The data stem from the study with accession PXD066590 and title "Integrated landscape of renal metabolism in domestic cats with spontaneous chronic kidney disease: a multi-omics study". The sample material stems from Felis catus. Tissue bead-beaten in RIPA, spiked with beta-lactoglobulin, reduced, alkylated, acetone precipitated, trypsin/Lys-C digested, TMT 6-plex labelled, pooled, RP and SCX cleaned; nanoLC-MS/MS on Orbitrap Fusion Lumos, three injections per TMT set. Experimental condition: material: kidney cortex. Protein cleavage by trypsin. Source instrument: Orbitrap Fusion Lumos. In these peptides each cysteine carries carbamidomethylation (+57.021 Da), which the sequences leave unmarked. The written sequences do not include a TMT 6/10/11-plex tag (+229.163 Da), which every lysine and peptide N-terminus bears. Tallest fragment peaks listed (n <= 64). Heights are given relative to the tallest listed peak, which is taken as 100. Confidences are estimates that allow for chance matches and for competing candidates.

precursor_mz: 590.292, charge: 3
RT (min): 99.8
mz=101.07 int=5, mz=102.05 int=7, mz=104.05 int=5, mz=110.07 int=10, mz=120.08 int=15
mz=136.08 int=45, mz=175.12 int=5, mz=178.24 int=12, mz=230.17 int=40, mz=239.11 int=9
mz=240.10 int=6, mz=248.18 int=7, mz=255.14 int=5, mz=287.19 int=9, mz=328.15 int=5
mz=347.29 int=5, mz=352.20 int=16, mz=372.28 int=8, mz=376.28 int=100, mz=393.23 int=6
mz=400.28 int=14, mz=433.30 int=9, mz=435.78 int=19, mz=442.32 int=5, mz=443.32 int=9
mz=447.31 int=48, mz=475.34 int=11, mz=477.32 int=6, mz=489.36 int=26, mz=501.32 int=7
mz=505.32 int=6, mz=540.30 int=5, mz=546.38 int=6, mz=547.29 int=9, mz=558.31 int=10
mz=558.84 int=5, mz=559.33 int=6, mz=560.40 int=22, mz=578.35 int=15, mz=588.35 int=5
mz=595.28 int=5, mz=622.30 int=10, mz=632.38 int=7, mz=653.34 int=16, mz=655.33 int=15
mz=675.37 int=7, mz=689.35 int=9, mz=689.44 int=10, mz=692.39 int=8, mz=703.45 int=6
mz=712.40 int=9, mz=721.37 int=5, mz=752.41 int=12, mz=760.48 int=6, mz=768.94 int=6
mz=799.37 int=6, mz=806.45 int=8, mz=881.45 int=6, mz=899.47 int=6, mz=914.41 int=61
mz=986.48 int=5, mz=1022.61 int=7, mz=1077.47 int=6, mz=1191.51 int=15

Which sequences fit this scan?
YFDSGDYNMAK
Posterior probability: 99%
Other contenders: nothing close

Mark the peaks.
y1 376.28 | b6 914.41 | y2 447.31 | immonium Y 136.08 | intact tag 230.17 | b8 1191.51 | b3 655.33 | y3 578.35 | immonium F 120.08 | y4 692.39 | y4-17 675.37 | b5 799.37 | b1 393.23 | b7 1077.47 | immonium M 104.05 | b2 540.30